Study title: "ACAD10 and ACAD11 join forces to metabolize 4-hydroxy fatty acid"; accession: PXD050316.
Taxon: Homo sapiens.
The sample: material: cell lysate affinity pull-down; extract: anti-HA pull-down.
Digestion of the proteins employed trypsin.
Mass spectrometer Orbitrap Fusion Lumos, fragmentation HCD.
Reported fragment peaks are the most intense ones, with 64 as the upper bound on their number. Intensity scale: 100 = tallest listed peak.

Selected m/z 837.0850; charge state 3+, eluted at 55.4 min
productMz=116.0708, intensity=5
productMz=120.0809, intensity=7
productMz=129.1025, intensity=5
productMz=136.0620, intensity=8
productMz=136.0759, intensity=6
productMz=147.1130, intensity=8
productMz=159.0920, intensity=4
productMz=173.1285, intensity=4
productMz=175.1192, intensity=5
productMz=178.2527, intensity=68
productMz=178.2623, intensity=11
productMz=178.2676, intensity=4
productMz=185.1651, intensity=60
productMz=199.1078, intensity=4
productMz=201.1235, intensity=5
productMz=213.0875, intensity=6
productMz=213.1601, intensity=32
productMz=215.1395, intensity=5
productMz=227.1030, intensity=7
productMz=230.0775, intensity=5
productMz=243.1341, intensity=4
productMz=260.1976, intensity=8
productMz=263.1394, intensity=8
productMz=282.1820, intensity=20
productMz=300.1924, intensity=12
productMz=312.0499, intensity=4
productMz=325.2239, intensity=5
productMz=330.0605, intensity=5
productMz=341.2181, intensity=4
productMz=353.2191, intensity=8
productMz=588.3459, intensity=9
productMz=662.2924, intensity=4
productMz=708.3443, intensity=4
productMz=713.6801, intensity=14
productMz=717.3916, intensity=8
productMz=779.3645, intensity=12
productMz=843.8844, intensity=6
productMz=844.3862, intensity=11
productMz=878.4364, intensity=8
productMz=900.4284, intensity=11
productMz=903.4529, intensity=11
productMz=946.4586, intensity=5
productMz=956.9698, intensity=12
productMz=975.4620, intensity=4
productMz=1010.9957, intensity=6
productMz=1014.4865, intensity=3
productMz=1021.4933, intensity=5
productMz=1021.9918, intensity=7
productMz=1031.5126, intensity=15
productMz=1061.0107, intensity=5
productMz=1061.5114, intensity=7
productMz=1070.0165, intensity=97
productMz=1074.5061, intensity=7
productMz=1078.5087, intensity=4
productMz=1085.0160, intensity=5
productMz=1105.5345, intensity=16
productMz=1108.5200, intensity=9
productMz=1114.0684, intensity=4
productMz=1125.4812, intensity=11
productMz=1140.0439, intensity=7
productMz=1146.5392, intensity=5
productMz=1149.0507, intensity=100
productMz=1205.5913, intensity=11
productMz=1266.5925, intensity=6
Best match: VLSAPELLEFLEDQGEEGATLAR with a sodium ion in place of a proton (+21.982 Da) (unlocalised) (90%)
Neutral mass: 2508.233 Da
Marked peaks: 120.0809 imm. F, 173.1285 int LS-CO, 175.1192 y1, 185.1651 a2, 199.1078 int PE-CO, 201.1235 int LS, 213.1601 b2, 215.1395 int TL, 227.1030 int PE, 243.1341 int EL, 282.1820 b3-H2O, 300.1924 b3, 353.2191 b4-H2O, 588.3459 y6, 717.3916 y7, 779.3645 y14(2+), 843.8844 y15(2+), 844.3862 y15(2+) isotope, 900.4284 y16(2+), 903.4529 y9, 956.9698 y17(2+), 1014.4865 y10-NH3, 1021.4933 y18(2+), 1021.9918 y18(2+) isotope, 1031.5126 y10, 1061.0107 y19-H2O(2+), 1061.5114 y19-NH3(2+), 1070.0165 y19(2+), 1105.5345 y20(2+), 1140.0439 y21-H2O(2+), 1146.5392 y11, 1149.0507 y21(2+), 1205.5913 y22(2+)